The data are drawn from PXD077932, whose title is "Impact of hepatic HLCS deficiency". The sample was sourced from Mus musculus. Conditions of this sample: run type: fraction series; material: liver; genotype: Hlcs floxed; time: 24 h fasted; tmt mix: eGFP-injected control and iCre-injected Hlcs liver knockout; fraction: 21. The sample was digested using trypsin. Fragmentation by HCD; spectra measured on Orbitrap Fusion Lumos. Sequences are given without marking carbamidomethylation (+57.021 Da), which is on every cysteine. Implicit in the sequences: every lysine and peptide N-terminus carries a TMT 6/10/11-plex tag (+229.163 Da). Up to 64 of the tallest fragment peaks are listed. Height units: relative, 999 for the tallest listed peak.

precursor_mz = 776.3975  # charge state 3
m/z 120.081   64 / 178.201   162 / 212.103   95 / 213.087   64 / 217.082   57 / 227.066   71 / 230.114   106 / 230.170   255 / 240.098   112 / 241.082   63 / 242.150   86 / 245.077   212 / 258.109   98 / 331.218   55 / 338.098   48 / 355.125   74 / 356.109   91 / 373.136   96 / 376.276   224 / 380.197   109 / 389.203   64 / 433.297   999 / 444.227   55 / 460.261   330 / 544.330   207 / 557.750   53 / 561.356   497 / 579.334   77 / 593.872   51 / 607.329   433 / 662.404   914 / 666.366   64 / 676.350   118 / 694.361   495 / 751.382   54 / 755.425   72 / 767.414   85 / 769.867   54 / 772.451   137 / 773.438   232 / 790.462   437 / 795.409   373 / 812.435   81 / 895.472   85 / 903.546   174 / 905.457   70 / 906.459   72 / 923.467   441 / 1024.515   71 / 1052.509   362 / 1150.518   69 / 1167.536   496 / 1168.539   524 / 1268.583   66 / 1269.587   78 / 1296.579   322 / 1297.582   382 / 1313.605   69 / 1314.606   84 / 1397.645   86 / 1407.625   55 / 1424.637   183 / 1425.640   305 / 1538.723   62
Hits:
  TEFSTQEDEQLQTQGK | near certain, 99%
Molecular formula: C93[13C]8H161N23[15N]2O37
Cleavages seen: 15 of 15
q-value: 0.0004
Taxon: Mus musculus
Residues the ladder does not order: none
Peak annotations:
m/z 120.081: F immonium
m/z 212.103: internal TQ-H2O
m/z 217.082: internal ED-CO
m/z 227.066: internal ED-H2O
m/z 230.114: internal TQ
m/z 230.170: whole tag
m/z 240.098: internal QE-H2O
m/z 242.150: internal QL
m/z 245.077: internal ED
m/z 258.109: internal QE
m/z 331.218: b1
m/z 355.125: internal QED-H2O
m/z 373.136: internal QED
m/z 376.276: y1
m/z 433.297: y2
m/z 460.261: b2
m/z 544.330: y3-NH3
m/z 561.356: y3
m/z 579.334: a3
m/z 607.329: b3
m/z 662.404: y4
m/z 666.366: a4
m/z 676.350: b4-H2O
m/z 694.361: b4
m/z 767.414: a5
m/z 772.451: y5-H2O
m/z 773.438: y5-NH3
m/z 790.462: y5
m/z 795.409: b5
m/z 895.472: a6
m/z 903.546: y6
m/z 905.457: b6-H2O
m/z 906.459: b6-H2O iso1
m/z 923.467: b6
m/z 1024.515: a7
m/z 1052.509: b7
m/z 1150.518: b8-NH3
m/z 1167.536: b8
m/z 1168.539: b8 iso1
m/z 1268.583: a9
m/z 1269.587: a9 iso1
m/z 1296.579: b9
m/z 1297.582: b9 iso1
m/z 1424.637: b10
m/z 1425.640: b10 iso1